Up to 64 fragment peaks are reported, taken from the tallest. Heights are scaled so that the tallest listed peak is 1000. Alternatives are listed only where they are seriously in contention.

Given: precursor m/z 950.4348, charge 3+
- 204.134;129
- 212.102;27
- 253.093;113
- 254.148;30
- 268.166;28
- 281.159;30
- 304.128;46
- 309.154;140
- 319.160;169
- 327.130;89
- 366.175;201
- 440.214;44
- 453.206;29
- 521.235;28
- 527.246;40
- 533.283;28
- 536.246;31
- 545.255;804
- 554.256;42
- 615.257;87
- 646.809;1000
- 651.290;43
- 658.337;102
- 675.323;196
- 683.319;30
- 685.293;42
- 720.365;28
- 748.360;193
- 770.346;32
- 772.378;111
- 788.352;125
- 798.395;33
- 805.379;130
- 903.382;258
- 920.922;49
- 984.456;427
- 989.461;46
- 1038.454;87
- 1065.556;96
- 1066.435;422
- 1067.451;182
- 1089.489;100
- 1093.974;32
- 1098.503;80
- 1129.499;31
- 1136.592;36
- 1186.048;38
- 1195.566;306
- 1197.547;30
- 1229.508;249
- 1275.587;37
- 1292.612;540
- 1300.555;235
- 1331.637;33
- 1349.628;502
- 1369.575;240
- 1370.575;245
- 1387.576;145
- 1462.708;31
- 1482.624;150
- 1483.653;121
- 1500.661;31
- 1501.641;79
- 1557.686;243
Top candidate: DHLSTFSDYYASLGPPNPDNLPEDGK - confident, 99%
Mods: none
Chemical formula: C126H181N31O45
Monoisotopic mass: 2848.2828 Da
Explained intensity: 83%
Backbone bonds with an ion: 20 of 25
Protein match: Transcriptional activator protein Pur-beta (NEZAVI_LOCUS6127, A0A9P0MHL2)
Position in protein: 81-106
Protein's organism: Nezara viridula
Observed mass: 2848.283 Da
Peak annotations: 204.134 -> y2, 212.102 -> internal PN, 253.093 -> b2, 268.166 -> internal LGP, 309.154 -> internal PPN, 319.160 -> y3, 327.130 -> internal NPD, 366.175 -> b3, 440.214 -> internal PDNL, 453.206 -> b4, 521.235 -> internal PPNPD, 527.246 -> y5-H2O, 536.246 -> b5-H2O, 545.255 -> y5, 554.256 -> b5, 615.257 -> b10++, 646.809 -> y12++, 658.337 -> y6, 675.323 -> y13++, 683.319 -> b6-H2O, 685.293 -> b12-H2O++, 770.346 -> b7-H2O, 772.378 -> y7, 788.352 -> b7, 903.382 -> b8, 984.456 -> y9, 1038.454 -> a9, 1066.435 -> b9, 1098.503 -> y10, 1195.566 -> y11, 1229.508 -> b10, 1275.587 -> y12-NH3, 1292.612 -> y12, 1300.555 -> b11, 1331.637 -> y13-H2O, 1349.628 -> y13, 1369.575 -> b12-H2O, 1370.575 -> b12-H2O iso1, 1387.576 -> b12, 1462.708 -> y14, 1500.661 -> b13, 1557.686 -> b14

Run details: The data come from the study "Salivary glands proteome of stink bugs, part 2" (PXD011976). The origin of the sample is Nezara viridula. Experimental condition: material: salivary glands; sex and stage: mature female; extract: soluble protein extract, trypsin digest. Proteins were cut into peptides with trypsin. MS used: Q Exactive Plus.